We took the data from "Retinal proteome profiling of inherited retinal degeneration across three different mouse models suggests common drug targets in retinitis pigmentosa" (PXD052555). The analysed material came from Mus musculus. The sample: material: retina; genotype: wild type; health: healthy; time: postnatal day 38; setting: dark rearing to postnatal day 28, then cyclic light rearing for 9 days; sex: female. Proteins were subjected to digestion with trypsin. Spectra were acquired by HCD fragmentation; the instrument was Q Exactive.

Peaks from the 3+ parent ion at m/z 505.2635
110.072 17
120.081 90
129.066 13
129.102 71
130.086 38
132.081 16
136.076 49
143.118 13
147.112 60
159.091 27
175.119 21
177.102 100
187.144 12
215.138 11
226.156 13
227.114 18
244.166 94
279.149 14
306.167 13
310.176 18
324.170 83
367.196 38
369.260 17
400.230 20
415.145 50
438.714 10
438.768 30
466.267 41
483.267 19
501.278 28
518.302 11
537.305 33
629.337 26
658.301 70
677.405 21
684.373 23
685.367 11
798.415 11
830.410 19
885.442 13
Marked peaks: y1 +K at 147.112, y2 +Y at 310.176, y3 +G at 367.196, y4 +V at 466.267, y5 +A at 537.305, y6 +F at 684.373, y7 +N at 798.415, y8 +S at 885.442, y12^2 at 685.367, b3 +[+57.0215]-SRV at 400.230, b4 +T at 501.278, b5 +Q at 629.337, b7 +SN at 830.410, y1-18 at 129.102, y1-17 at 130.086, b4-18 at 483.267, b5-18^2 at 306.167, immonium F at 120.081, immonium Y at 136.076
Candidate: [+57.0215]-SRVTQSNFAVGYK, probability 80%